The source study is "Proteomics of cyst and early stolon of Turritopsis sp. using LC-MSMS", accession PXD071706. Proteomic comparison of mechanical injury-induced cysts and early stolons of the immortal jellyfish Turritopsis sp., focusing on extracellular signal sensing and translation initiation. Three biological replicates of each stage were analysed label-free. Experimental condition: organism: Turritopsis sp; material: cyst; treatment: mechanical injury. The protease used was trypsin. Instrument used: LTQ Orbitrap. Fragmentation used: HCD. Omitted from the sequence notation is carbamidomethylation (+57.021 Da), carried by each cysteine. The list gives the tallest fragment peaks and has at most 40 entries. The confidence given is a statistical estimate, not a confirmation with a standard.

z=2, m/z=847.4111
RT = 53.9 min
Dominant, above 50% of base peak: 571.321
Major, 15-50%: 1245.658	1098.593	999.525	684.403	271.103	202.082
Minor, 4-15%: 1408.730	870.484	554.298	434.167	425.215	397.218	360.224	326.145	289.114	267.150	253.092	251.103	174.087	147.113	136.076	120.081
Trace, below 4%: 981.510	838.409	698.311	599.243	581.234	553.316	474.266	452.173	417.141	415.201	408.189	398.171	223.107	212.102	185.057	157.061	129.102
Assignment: NSSCFVEWIPNNVK
Probability correct: 0.99
PTMs: only the fixed ones
Monoisotopic mass: 1692.7930 Da
Precursor error: +8.6 ppm
Matched intensity: 80%
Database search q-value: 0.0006
Neutral mass: 1692.808 Da
Residues whose order the peaks leave open: N1-S2, N12-V13
Peak assignments:
immonium F	120.081
y1-H2O+	129.102
y1+	147.113
a2+	174.087
b2-NH3+	185.057
b2+	202.082
internal-PN	212.102
b3-H2O+	271.103
b3+	289.114
internal-PNN	326.145
y3+	360.224
internal-PNNV	425.215
y4+	474.266
y5-NH3+	554.298
y5+	571.321
y6+	684.403
y7+	870.484
y8-H2O+	981.510
y8+	999.525
y9+	1098.593
y10+	1245.658